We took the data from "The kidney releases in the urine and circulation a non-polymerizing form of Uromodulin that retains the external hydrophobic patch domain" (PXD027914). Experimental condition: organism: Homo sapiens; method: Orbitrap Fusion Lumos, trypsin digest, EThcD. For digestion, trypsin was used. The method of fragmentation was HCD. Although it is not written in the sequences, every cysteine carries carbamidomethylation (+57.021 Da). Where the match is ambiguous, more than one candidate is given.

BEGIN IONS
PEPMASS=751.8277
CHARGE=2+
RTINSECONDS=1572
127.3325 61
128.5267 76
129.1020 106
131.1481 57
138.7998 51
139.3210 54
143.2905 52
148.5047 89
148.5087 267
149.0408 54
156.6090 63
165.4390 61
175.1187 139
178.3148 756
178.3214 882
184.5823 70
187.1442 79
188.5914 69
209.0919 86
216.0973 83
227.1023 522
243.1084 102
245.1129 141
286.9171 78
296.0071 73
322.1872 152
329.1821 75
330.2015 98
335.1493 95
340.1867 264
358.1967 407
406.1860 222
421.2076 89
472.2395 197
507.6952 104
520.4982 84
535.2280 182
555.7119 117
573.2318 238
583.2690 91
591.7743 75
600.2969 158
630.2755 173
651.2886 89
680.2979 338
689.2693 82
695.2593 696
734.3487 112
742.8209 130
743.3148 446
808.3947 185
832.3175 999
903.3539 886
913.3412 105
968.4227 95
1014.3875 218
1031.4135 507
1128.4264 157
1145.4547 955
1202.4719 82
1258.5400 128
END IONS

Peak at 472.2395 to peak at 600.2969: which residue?
It works out to 128.0574, which fits glutamine (Q) (residue mass 128.0586).

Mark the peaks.
y1: 175.12
y2: 335.15
y3: 406.19
y4: 535.23
y5: 695.26
y6: 832.32
y7: 903.35
y8: 1031.41
y9: 1145.45
y9²⁺: 573.23
y10: 1258.54
y11²⁺: 680.30
b2: 245.11
b3: 358.20
b4: 472.24
b5: 600.30
b7: 808.39
b8: 968.42
y8-NH3: 1014.39
y8-NH3²⁺: 507.70
y9-NH3: 1128.43
b2-H2O: 227.10
b3-H2O: 340.19
b5-NH3: 583.27
a3: 330.20
prec-H2O²⁺: 742.82
prec-NH3²⁺: 743.31
internal NQ: 243.11
internal TLN: 329.18

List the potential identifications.
1) (ac)-TTLNQAHCEACR (99%)

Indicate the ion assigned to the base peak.
The peak at m/z 832.3175 is y6: the last 6 residues (HCEACR), charge 1+.

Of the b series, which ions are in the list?
b2, b3, b4, b5, b7 and b8.